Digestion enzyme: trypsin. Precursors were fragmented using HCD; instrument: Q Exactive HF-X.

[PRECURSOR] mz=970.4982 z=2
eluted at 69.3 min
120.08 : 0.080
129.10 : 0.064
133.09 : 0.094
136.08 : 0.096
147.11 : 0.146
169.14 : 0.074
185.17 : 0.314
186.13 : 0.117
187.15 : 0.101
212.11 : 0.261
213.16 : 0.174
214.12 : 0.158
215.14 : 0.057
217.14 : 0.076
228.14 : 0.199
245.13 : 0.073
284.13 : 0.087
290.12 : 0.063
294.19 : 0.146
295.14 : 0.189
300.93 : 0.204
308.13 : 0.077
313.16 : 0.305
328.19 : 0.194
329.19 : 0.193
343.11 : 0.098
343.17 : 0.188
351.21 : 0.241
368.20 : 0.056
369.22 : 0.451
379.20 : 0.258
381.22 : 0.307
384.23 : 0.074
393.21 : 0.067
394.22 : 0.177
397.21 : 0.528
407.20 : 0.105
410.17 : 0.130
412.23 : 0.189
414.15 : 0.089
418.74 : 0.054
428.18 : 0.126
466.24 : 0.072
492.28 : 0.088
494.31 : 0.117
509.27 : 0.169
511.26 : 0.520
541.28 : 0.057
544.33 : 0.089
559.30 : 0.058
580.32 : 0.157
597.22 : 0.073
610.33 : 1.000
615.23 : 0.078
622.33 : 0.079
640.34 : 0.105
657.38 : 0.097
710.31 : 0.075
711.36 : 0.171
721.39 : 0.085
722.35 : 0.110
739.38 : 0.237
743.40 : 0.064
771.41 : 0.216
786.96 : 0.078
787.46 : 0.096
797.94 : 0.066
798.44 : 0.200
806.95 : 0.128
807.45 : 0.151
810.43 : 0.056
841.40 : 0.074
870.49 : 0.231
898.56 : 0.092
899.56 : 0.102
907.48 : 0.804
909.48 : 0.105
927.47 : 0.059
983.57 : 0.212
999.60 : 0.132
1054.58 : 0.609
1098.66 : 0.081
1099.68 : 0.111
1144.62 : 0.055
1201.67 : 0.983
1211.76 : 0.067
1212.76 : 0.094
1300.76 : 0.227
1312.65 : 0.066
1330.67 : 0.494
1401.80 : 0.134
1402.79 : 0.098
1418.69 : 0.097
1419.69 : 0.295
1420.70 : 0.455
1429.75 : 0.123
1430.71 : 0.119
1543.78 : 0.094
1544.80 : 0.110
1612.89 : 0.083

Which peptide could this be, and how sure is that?
[Gln->pyro-Glu]-QATINVEFFPVMAGSAFK - confident

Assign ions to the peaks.
147.11 y1, 294.19 y2, 509.27 y5, 580.32 y6, 711.36 y7, 810.43 y8, 907.48 y9, 1330.67 y12, 1429.75 y13, 1543.78 y14, 284.13 b3, 397.21 b4, 511.26 b5, 610.33 b6, 739.38 b7, 129.10 y1-H2O, 1312.65 y12-H2O, 379.20 b4-H2O, 722.35 b7-NH3, 369.22 a4, 329.19 internal TIN, 343.17 internal NVE, 120.08 immonium F

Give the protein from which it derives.
Elongation factor G (fusA, A0A2R7ZU98, Carnobacterium divergens), residues 247 to 264; number of other genes with the same peptide: 1.

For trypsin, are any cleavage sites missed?
The peptide contains none.

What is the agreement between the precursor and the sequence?
Computed m/z 970.4848, giving +13.8 ppm error.